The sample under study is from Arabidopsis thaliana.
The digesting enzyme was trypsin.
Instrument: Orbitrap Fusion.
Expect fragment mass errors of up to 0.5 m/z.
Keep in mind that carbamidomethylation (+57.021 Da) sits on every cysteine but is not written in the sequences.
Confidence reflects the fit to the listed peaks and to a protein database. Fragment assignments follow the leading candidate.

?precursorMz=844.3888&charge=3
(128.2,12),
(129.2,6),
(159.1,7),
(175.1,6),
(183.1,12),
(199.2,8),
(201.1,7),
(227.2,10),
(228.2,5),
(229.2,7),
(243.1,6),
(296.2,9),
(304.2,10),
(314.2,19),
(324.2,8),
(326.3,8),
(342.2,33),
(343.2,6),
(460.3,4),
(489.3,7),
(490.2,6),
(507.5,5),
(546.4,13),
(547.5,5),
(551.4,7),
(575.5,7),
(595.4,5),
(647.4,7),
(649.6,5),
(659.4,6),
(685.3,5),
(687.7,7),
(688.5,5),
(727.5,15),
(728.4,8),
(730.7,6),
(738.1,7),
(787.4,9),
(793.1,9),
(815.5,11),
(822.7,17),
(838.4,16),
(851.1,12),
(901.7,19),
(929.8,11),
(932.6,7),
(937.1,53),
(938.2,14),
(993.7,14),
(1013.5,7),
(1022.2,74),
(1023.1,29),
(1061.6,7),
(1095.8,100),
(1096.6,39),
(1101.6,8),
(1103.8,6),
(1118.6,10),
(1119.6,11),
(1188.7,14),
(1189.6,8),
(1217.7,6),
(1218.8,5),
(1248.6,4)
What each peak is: 175.1 -> y1 +R, 304.2 -> y2 +E, 647.4 -> y5 +ITE, 1101.6 -> y9, 551.4 -> y9++, 815.5 -> y13++, 851.1 -> y14++ +A, 901.7 -> y15++ +T, 937.1 -> y16++ +A, 993.7 -> y17++ +I, 1022.2 -> y18++ +G, 1095.8 -> y19++ +F, 1188.7 -> y20++ +W, 793.1 -> y20+++, 342.2 -> b2 +[Acetyl]-IW, 489.3 -> b3 +F, 546.4 -> b4 +G, 659.4 -> b5 +I, 128.2 -> a1, 314.2 -> a2, 324.2 -> b2-H2O or y5++, 838.4 -> prec-H2O+++, 159.1 -> imm. W, 547.5 -> b4 isotope
First choice: [Acetyl]-IWFGIATAHDFESHDDITEER
Confidence: 85%
Mods: acetylation on the N-terminus
Theoretical neutral mass: 2530.1401 Da
Mass error: +1.8 ppm
Matched intensity: 57%
Residues whose order the peaks leave open: H9-E12, S13-D16, I17-E19